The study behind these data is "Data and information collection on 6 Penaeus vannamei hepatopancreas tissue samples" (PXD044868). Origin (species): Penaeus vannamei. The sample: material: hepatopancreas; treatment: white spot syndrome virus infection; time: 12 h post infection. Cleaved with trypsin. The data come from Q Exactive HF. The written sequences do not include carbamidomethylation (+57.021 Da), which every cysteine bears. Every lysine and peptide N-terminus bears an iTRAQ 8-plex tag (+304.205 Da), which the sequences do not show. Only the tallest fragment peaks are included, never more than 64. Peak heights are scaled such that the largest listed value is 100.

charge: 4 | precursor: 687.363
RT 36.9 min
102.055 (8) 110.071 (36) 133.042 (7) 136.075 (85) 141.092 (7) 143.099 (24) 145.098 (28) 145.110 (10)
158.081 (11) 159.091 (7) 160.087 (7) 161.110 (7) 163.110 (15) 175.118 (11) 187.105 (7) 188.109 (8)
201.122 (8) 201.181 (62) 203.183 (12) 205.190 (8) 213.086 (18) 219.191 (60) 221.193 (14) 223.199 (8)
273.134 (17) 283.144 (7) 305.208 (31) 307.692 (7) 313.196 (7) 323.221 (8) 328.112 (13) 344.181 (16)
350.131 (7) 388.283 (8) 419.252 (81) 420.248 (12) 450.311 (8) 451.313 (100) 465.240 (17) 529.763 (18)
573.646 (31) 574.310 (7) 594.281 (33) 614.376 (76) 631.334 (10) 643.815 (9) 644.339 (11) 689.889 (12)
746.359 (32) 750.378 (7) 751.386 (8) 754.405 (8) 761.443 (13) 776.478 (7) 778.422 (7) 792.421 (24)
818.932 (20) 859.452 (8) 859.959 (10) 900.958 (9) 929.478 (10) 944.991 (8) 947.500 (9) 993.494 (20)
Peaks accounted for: y(1) +K at 451.313; y(2) +Y at 614.376; y(2)++ at 307.692; y(3) +F at 761.443; y(5) +GE at 947.500; b(1) +N at 419.252; b(3) +PD at 631.334; b(4) +D at 746.359; b(5) +I at 859.452; b(7)++ +SK at 689.889; b(8)++ +E at 754.405; b(9)++ +E at 818.932; b(12)++ +YGE at 993.494; y(5)-H2O at 929.478; int. PDD at 328.112; int. EYG at 350.131; int. SKEE at 778.422; immonium E at 102.055; immonium Y at 136.075; whole tag at 305.208
Candidate peptides:
1. NPDDISKEEYGEFYK - 0.99
Modified residues: only the fixed ones | Chemical formula: C103[13C]21H188N27[15N]3O39 | Calculated monoisotopic mass: 2745.4266 Da | Backbone bonds with an ion: 11 of 14 | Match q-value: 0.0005 | Observed mass: 2745.423 Da